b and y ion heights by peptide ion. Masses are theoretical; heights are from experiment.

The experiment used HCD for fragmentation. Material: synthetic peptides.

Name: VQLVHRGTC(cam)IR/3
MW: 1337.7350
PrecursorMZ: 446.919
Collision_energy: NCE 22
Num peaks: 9
175.119 1 y1
228.134 20 b2
341.218 4 b3
381.706 2 y6++
446.262 2 b8++
450.235 8 y7++
499.769 22 y8++
556.311 100 y9++
620.341 27 y10++

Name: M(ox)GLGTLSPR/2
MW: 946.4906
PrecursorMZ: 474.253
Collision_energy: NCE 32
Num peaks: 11
175.119 3 y1
205.064 29 b2
272.172 8 y2
318.148 25 b3
359.204 16 y3
375.170 1 b4
472.288 14 y4
573.336 13 y5
630.357 100 y6
743.441 17 y7
800.462 20 y8

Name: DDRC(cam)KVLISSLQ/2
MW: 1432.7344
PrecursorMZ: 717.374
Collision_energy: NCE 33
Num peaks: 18
147.076 100 y1
260.160 23 y2
347.193 3 y3
387.162 2 b3
387.682 2 b6++
434.225 4 y4
444.224 9 b7++
500.766 8 b8++
544.282 4 b9++
587.798 6 b10++
644.340 4 b11++
659.861 2 y11++
675.288 7 b5
774.356 11 b6
887.440 14 b7
1000.524 11 b8
1087.556 5 b9
1174.589 6 b10

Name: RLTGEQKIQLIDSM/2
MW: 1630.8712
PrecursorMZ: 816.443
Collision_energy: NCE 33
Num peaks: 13
150.058 21 y1
237.090 59 y2
463.775 42 b8++
527.804 53 b9++
557.304 34 b5
584.346 99 b10++
640.888 44 b11++
685.363 100 b6
698.401 84 b12++
813.458 47 b7
926.542 63 b8
1054.600 44 b9
1167.684 20 b10

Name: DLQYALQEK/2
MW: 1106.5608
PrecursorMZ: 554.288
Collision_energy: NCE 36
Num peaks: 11
147.113 41 y1
229.118 67 b2
276.155 47 y2
357.177 35 b3
404.214 48 y3
517.298 73 y4
520.240 5 b4
588.335 79 y5
591.277 4 b5
751.398 100 y6
879.457 19 y7

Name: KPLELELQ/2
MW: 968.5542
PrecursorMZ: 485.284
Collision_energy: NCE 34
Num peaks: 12
147.076 100 y1
226.155 6 b2
260.160 23 y2
339.239 10 b3
355.708 1 b6++
389.203 1 y3
412.250 1 b7++
468.282 12 b4
502.287 1 y4
581.366 21 b5
710.408 63 b6
823.492 39 b7

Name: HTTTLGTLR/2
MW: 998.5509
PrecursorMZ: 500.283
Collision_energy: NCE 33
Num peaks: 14
175.119 27 y1
239.114 58 b2
288.203 3 y2
340.162 1 b3
389.251 2 y3
441.209 1 b4
446.272 15 y4
554.293 1 b5
559.356 13 y5
611.315 1 b6
660.404 27 y6
712.362 2 b7
761.452 100 y7
862.499 90 y8

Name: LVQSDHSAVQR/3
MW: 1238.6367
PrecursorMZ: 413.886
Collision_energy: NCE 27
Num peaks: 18
175.119 12 y1
213.160 31 b2
280.661 1 y5++
303.178 11 y2
341.218 2 b3
349.191 25 y6++
402.246 11 y3
406.704 11 y7++
450.220 47 y8++
473.283 22 y4
514.249 99 y9++
560.315 51 y5
563.784 100 y10++
680.336 1 b6
697.374 20 y6
812.401 12 y7
899.433 18 y8
1027.492 1 y9

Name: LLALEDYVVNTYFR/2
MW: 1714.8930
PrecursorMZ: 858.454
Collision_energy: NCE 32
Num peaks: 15
175.119 59 y1
227.175 100 b2
298.213 72 b3
322.187 9 y2
485.251 10 y3
586.298 12 y4
700.341 33 y5
799.410 41 y6
898.478 39 y7
1061.542 38 y8
1130.609 11 b10
1176.568 50 y9
1305.611 54 y10
1418.695 27 y11
1489.732 29 y12

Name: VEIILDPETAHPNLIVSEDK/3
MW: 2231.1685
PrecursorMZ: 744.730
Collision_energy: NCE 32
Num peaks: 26
147.113 7 y1
229.118 80 b2
262.140 13 y2
342.202 37 b3
391.182 1 y3
455.286 8 b4
478.214 16 y4
507.777 1 y9++
576.306 3 y10++
577.283 9 y5
662.349 10 y12++
690.367 4 y6
726.870 3 y13++
775.396 100 y14++
803.451 1 y7
832.910 27 y15++
889.452 26 y16++
917.494 2 y8
945.994 18 y17++
1002.536 7 y18++
1014.547 53 y9
1151.605 11 y10
1222.643 6 y11
1323.690 4 y12
1549.786 7 y14
1664.813 1 y15

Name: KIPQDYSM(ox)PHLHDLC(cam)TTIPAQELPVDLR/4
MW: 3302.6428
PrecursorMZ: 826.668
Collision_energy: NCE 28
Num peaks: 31
175.119 13 y1
242.186 9 b2
288.203 75 y2
300.179 16 y5++
485.272 4 y8++
564.612 4 b14+++
569.317 52 y10++
582.325 7 b5
599.351 92 y5
617.955 9 b15+++
625.859 7 y11++
712.435 28 y6
732.359 3 b12++
745.388 4 b6
789.872 5 b13++
821.731 8 b21+++
832.420 8 b7
841.478 28 y7
846.414 11 b14++
926.429 7 b15++
946.458 5 y24+++
969.536 17 y8
976.953 4 b16++
979.455 6 b8
1021.495 5 y26+++
1027.477 16 b17++
1040.573 18 y9
1076.508 8 b9
1084.019 20 b18++
1137.626 100 y10
1168.064 5 b20++

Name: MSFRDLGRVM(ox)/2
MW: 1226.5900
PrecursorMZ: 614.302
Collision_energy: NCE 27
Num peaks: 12
166.053 61 y1
219.080 11 b2
265.122 27 y2
478.244 22 y4
482.245 84 b8++
505.266 10 y8++
522.249 25 b4
531.779 48 b9++
591.328 70 y5
637.276 100 b5
706.355 36 y6
750.360 16 b6

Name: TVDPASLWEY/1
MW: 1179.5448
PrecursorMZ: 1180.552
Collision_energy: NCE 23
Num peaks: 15
201.123 1 b2
311.124 1 y2
316.150 1 b3
413.203 1 b4
484.240 10 b5
497.203 6 y3
571.272 14 b6
610.287 4 y4
684.356 100 b7
697.319 10 y5
768.356 1 y6
865.409 55 y7
870.436 87 b8
980.436 25 y8
999.478 66 b9

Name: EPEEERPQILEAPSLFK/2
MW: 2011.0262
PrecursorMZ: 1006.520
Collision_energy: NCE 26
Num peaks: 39
147.113 11 y1
227.103 1 b2
294.181 36 y2
356.145 1 b3
407.265 8 y3
485.188 2 b4
494.297 3 y4
573.332 4 y10++
591.350 59 y5
611.309 2 b10++
614.230 2 b5
621.858 1 y11++
662.387 36 y6
675.830 5 b11++
699.909 7 y12++
711.349 12 b12++
759.875 2 b13++
764.430 14 y13++
770.332 11 b6
791.430 8 y7
803.391 5 b14++
828.951 15 y14++
859.933 6 b15++
893.473 9 y15++
904.514 10 y8
933.468 11 b16++
941.999 100 y16++
995.443 2 b8
1017.598 2 y9
1108.527 7 b9
1221.611 11 b10
1242.709 9 y11
1350.654 27 b11
1398.810 3 y12
1421.691 37 b12
1527.853 1 y13
1605.776 4 b14
1718.859 12 b15
1865.928 5 b16